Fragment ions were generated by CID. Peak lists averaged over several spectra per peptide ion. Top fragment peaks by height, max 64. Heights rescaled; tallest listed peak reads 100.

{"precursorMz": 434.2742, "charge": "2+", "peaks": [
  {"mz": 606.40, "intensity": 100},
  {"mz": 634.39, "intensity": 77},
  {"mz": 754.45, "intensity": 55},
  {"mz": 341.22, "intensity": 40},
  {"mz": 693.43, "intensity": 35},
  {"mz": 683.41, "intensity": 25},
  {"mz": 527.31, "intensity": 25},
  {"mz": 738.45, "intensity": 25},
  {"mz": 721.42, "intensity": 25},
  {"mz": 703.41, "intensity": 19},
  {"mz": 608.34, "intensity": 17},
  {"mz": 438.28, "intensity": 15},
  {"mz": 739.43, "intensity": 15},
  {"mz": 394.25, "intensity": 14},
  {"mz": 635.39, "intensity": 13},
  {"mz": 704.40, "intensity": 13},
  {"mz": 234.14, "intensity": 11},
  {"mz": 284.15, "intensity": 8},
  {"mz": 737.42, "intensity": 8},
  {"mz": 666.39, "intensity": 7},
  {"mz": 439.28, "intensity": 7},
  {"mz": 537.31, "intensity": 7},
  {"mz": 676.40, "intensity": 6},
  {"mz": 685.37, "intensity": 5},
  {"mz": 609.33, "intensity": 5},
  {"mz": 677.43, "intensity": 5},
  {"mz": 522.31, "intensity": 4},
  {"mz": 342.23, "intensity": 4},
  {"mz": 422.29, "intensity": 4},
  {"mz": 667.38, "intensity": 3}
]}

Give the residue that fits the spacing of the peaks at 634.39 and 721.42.
The gap equals 87.03 and corresponds to serine (S), which has a residue mass of 87.03.

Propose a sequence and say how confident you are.
LARPPVSK [confident]

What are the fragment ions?
234.14 = y2, 284.15 = int(PVS), 341.22 = b3, 438.28 = b4, 439.28 = b4+i, 527.31 = y5, 606.40 = a6, 634.39 = b6, 635.39 = b6+i, 666.39 = y6-NH3, 683.41 = y6, 693.43 = a7, 703.41 = b7-H2O, 704.40 = b7-NH3, 721.42 = b7, 737.42 = y7-NH3, 754.45 = y7

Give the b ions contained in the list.
b3, b4, b6 and b7.